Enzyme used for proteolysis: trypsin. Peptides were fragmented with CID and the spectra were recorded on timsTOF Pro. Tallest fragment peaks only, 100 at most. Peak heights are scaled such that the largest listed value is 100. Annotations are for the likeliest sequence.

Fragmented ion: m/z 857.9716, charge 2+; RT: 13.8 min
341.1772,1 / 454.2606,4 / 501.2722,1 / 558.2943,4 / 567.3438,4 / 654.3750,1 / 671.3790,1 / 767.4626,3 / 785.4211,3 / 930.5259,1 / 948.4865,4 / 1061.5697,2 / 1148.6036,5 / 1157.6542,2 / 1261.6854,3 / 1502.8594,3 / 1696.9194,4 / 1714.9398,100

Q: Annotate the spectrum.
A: 341.1772 b3 | 454.2606 b4 | 501.2722 y5 | 558.2943 y6 | 567.3438 b5 | 654.3750 b6 | 671.3790 y7 | 767.4626 b7 | 785.4211 y8 | 930.5259 b8 | 948.4865 y9 | 1061.5697 y10 | 1148.6036 y11 | 1157.6542 b10 | 1261.6854 y12 | 1502.8594 y14 | 1714.9398 parent

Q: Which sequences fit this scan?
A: PDKIISLYNIGPAASR (99%)

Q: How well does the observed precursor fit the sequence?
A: Referenced to the computed m/z of 857.9780, the error is -7.4 ppm.

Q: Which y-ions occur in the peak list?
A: y5, y6, y7, y8, y9, y10, y11, y12 and y14.